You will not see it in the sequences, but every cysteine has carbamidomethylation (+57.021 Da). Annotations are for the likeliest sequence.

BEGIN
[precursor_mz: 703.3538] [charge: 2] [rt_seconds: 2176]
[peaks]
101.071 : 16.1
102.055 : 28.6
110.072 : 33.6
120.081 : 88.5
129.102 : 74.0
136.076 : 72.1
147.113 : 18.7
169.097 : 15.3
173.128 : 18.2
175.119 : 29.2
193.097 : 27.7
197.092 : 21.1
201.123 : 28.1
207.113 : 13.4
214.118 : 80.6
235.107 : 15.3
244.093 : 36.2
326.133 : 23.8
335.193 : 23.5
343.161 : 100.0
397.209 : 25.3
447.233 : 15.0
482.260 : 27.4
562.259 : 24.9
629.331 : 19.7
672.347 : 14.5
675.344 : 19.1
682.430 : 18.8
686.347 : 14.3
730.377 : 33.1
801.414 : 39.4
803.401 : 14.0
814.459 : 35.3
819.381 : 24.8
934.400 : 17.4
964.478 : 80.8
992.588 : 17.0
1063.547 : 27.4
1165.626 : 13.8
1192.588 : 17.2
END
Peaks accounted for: 102.055 [imm(E)], 120.081 [imm(F)], 129.102 [y1-H2O], 136.076 [imm(Y)], 147.113 [y1], 197.092 [b2-NH3], 207.113 [int. YA-CO], 214.118 [b2], 235.107 [int. YA], 244.093 [int. NE], 326.133 [b3-NH3], 335.193 [y3], 343.161 [b3], 482.260 [y4], 629.331 [y5], 730.377 [y6], 801.414 [y7], 964.478 [y8], 1063.547 [y9], 1192.588 [y10]
Best candidate: VNEVYATFFTSK
Reliability: 99%
Mods: none; Elemental formula: C66H96N14O20; Precursor mass error: +0.4 ppm; Intensity explained: 67%; Source protein: Uncharacterized protein (PMEA_00003681, A0AAU9WDB1); Location: 96-107; Measured neutral mass: 1404.693 Da; Order taken from the database: V1-N2, T10-S11

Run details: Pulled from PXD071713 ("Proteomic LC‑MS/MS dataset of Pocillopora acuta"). The sample was sourced from Pocillopora acuta. The proteins had been digested by trypsin. Acquired on Q Exactive HF with HCD.